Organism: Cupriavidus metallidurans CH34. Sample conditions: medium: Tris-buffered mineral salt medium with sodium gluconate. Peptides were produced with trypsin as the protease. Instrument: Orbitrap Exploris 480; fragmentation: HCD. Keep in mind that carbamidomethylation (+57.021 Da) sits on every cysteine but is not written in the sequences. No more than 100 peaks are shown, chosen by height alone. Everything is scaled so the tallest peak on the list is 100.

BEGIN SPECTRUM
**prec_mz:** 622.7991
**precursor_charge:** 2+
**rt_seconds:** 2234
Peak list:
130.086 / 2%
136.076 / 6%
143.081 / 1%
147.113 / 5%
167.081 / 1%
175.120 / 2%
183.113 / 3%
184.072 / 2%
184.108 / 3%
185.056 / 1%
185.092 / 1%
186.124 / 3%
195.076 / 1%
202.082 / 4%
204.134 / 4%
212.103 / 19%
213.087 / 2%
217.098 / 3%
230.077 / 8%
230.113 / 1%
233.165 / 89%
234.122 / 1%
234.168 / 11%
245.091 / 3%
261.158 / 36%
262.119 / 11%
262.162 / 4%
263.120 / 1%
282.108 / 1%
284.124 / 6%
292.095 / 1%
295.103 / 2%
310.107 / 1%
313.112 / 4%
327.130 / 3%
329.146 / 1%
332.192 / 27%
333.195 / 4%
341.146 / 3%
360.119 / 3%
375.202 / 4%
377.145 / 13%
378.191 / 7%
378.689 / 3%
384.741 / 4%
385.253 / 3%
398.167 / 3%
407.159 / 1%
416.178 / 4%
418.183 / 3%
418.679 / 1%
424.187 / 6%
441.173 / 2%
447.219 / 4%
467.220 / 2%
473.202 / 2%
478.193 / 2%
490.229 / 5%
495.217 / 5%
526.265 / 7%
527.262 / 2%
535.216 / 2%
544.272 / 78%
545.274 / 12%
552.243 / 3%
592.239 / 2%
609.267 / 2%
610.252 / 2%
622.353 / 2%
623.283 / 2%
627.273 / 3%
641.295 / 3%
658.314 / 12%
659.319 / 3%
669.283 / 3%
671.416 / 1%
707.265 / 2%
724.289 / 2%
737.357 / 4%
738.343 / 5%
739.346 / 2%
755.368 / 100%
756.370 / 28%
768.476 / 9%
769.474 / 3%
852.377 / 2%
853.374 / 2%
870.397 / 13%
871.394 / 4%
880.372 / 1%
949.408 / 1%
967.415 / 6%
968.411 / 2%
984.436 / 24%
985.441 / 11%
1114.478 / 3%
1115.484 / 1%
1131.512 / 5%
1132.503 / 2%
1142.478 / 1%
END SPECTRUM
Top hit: LFNDPNPDAGGK
Confidence in the match: 99%
Modified residues: none; Monoisotopic mass: 1243.5833 Da; Precursor error: +0.3 ppm; Share of listed intensity explained: 85%; Bonds covered: 11 of 11; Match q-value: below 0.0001; From protein: Glutamine--tRNA ligase (glnS, Q1LQ72); Taxon: Cupriavidus metallidurans; Residues whose order the peaks leave open: none
Fragment annotation: [(130.086, "y1-17"), (147.113, "y1"), (184.108, "int. PN-28"), (185.092, "int. DP-28"), (186.124, "y2-18"), (202.082, "int. ND-28"), (204.134, "y2"), (212.103, "int. PN"), (213.087, "int. DP"), (230.077, "int. ND"), (233.165, "a2"), (234.122, "int. FN-28"), (234.168, "a2 iso1"), (261.158, "b2"), (262.119, "int. FN"), (262.162, "b2 iso1"), (263.120, "int. FN iso1"), (284.124, "int. PDA"), (327.130, "int. NDP"), (332.192, "y4"), (333.195, "y4 iso1"), (341.146, "int. PDAG"), (375.202, "b3"), (377.145, "int. FND"), (378.191, "y8^2+"), (378.689, "y8^2+ iso1"), (398.167, "int. NPDA"), (441.173, "int. NDPN"), (447.219, "y5"), (473.202, "b4-17"), (490.229, "b4"), (495.217, "int. PNPDA"), (526.265, "y6-18"), (544.272, "y6"), (545.274, "y6 iso1"), (552.243, "int. PNPDAG"), (658.314, "y7"), (659.319, "y7 iso1"), (737.357, "y8-18"), (738.343, "y8-17"), (739.346, "y8-17 iso1"), (755.368, "y8"), (756.370, "y8 iso1"), (852.377, "y9-18"), (853.374, "y9-17"), (870.397, "y9"), (871.394, "y9 iso1"), (967.415, "b9-17"), (968.411, "b9-17 iso1"), (984.436, "b9"), (985.441, "b9 iso1"), (1114.478, "y11-17"), (1115.484, "y11-17 iso1"), (1131.512, "y11")]